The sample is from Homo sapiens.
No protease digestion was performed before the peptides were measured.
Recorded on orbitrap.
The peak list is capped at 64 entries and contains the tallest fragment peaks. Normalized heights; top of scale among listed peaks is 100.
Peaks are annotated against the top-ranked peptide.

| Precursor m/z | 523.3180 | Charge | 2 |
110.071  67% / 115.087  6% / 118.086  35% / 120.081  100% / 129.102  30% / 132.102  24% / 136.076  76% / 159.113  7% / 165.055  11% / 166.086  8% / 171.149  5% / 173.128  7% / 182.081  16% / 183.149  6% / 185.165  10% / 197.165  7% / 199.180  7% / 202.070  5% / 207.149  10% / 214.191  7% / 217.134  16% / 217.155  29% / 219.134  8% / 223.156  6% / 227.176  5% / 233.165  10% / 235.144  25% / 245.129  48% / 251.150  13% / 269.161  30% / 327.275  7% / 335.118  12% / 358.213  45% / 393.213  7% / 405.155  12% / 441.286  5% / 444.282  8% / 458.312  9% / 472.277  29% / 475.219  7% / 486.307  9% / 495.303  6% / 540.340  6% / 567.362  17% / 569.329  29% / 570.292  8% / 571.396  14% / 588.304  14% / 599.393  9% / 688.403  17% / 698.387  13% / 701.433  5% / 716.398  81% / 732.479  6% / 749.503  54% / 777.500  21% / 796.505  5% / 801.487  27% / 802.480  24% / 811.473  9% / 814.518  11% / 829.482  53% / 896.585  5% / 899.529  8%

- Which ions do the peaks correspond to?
  y1 118.086; y2 217.155; b4 472.277; b5 569.329; b6 716.398; b7 829.482; y8-18 899.529; b6-18 698.387; b7-18 811.473; a2 214.191; a4 444.282; a6 688.403; a7 801.487; internal PFL 358.213; internal TEPF 475.219; Imm-F 120.081

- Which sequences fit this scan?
  KITEPFLVV, firm, 99%

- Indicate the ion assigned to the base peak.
  Identity of m/z 120.081: Imm-F - the immonium ion of phenylalanine.

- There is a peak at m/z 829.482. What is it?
  Identity of m/z 829.482: b7 - the first 7 residues (KITEPFL), charge 1+.

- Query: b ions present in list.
  b4, b5, b6 and b7.

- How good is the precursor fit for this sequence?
  Expected m/z 523.3182; deviation -0.5 ppm.